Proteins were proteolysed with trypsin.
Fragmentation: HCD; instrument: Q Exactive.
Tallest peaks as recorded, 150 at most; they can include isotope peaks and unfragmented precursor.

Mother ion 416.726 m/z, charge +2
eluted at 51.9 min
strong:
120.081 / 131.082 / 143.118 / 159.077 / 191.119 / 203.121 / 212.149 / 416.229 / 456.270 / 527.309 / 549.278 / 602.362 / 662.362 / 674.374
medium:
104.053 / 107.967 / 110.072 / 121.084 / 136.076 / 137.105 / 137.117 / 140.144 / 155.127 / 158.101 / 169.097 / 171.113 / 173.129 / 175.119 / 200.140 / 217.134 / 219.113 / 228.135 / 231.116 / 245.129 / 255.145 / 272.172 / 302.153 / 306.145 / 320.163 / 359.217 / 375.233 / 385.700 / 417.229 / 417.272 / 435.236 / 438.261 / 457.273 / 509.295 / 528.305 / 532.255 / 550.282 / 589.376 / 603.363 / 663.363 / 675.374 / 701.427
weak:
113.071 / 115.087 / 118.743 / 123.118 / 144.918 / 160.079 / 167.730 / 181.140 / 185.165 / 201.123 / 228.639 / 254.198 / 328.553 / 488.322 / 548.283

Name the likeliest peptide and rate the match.
#1 SAFAPFGK[+8.0142] (high)

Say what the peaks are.
120.081 is imm F | 121.084 is imm F isotope | 131.082 is a2 | 137.117 is y1-H2O | 155.127 is y1 | 159.077 is b2 | 160.079 is b2 isotope | 169.097 is int(AP) | 191.119 is int(AF-CO) | 212.149 is y2 | 217.134 is int(PF-CO) | 219.113 is int(AF) | 245.129 is int(PF) | 306.145 is b3 | 359.217 is y3 | 438.261 is y4-H2O | 456.270 is y4 | 457.273 is y4 isotope | 527.309 is y5 | 674.374 is y6 | 675.374 is y6 isotope